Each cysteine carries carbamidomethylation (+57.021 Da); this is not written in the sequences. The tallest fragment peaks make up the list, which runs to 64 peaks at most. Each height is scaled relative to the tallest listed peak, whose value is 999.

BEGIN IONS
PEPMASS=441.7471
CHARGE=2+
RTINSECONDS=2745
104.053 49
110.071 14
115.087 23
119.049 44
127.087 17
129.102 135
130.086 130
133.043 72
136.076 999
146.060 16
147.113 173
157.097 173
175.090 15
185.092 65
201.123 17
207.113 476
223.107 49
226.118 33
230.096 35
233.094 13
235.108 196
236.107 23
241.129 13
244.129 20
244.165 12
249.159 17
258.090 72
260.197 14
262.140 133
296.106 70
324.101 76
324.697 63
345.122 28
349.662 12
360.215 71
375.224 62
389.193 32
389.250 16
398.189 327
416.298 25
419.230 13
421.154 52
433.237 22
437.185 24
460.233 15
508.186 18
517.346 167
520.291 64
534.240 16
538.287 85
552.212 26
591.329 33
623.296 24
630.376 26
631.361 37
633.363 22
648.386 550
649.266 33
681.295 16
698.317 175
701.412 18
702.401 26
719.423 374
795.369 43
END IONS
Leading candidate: YAMTRIK
Estimated confidence: 99%
Modifications: none
Molecular formula: C39H67N11O10S
Calculated mass: 881.4793 Da
Precursor mass error: +0.4 ppm
Matched intensity: 63%
Bond coverage: 6 of 6
Species: Homo sapiens
Order not shown by the fragments: none
Labelled peaks:
104.053: M immonium
129.102: y1-18
130.086: y1-17
136.076: Y immonium
147.113: y1
207.113: a2
233.094: MT internal
235.108: b2
260.197: y2
324.697: y5^2+
360.215: y6^2+
416.298: y3
433.237: p-17^2+
460.233: AMTR internal
517.346: y4
623.296: b5
630.376: y5-18
631.361: y5-17
648.386: y5
701.412: y6-18
702.401: y6-17
719.423: y6

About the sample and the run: Organism of origin: Homo sapiens. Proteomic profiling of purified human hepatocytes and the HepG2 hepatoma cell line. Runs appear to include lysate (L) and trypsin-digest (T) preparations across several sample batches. Peptides were produced with trypsin as the protease. Which fragmentation method? HCD.